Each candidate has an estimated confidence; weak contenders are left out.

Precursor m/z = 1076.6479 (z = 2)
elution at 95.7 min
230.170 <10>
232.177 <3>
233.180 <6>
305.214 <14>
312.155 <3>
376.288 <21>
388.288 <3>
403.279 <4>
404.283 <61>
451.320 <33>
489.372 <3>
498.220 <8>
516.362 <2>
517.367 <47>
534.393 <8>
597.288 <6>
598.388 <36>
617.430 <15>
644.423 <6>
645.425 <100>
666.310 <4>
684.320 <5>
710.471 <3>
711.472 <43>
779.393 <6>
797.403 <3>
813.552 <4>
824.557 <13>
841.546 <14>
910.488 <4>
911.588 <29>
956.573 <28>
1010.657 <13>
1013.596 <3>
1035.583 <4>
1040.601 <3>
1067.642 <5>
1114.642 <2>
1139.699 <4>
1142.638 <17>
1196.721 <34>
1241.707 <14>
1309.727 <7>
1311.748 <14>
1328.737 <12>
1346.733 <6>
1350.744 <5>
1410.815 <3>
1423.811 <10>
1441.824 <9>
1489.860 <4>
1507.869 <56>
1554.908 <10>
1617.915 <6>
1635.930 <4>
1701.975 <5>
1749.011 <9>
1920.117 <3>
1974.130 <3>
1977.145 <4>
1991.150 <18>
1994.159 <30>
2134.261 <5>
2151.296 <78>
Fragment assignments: 451.32 (y1+), 598.39 (y2+), 711.47 (y3+), 824.56 (y4+), 911.59 (y5+), 1010.66 (y6+), 1139.70 (y7+), 1196.72 (y8+), 1311.75 (y9+), 1410.82 (y10+), 1507.87 (y11+), 1635.93 (y12+), 1749.01 (y13+), 404.28 (b1+), 517.37 (b2+), 645.43 (b3+), 841.55 (b5+), 956.57 (b6+), 1013.60 (b7+), 1142.64 (b8+), 1241.71 (b9+), 1328.74 (b10+), 1441.82 (b11+), 1554.91 (b12+), 1701.98 (b13+), 1489.86 (y11-H2O+), 1617.92 (y12-H2O+), 1423.81 (b11-H2O+), 376.29 (a1+), 489.37 (a2+), 617.43 (a3+), 813.55 (a5+), 1114.64 (a8+), 1067.64 (parent-H2O++), 312.16 (int PVD), 498.22 (int PVDGE), 597.29 (int PVDGEV), 305.21 (cleaved tag)
Hits:
#1 (+304.21)-VLQPVDGEVSILFK(+304.21) (confident)
Mods: a TMTpro tag on the N-terminus and a TMTpro tag on K14 | Calculated monoisotopic mass: 2151.2800 Da | Precursor error: +0.6 ppm | Share of listed intensity explained: 75% | Taxon: Rattus norvegicus | Precursor neutral mass: 2151.281 Da | Order not shown by the fragments: none

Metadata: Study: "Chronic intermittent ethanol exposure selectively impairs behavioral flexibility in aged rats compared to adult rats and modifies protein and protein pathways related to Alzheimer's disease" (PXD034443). Organism: Rattus norvegicus. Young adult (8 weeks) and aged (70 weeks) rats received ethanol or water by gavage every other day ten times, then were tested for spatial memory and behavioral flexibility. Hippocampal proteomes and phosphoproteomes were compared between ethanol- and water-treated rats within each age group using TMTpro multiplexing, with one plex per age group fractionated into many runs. The sample: material: hippocampus; time: aged (70 weeks old at start); tmt mix: ethanol gavage and water gavage rats; fraction: 10. The proteins were cleaved with trypsin. MS/MS acquired on Q Exactive HF.